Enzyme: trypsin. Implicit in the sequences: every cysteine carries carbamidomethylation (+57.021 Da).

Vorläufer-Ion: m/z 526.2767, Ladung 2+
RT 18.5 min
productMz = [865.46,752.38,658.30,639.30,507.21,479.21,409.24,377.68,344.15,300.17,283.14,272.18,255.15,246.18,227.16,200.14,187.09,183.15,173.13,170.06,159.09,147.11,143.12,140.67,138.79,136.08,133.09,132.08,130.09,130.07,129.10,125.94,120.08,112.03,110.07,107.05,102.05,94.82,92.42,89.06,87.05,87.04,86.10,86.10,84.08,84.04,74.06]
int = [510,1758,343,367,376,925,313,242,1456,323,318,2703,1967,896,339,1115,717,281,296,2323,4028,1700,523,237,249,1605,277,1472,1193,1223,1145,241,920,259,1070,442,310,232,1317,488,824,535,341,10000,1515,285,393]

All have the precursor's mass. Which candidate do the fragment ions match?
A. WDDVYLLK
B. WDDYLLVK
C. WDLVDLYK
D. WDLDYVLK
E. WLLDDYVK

The peptide is WLLDDYVK (E). Per candidate, the matched b and y ions number 2 for A, 3 for B, 2 for C, 2 for D and 7 for E.

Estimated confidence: very high
Peak assignments: y1 +K = 147.11, y2 +V = 246.18, y3 +Y = 409.24, y5 +DD = 639.30, y6 +L = 752.38, y7 +L = 865.46, b2 +WL = 300.17, y1-H2O = 129.10, y1-NH3 = 130.09, a2 = 272.18, LDD internal = 344.15, LDDY internal = 507.21, imm. K-NH3 = 84.08, imm. L/I = 86.10, imm. Y = 136.08, imm. W = 159.09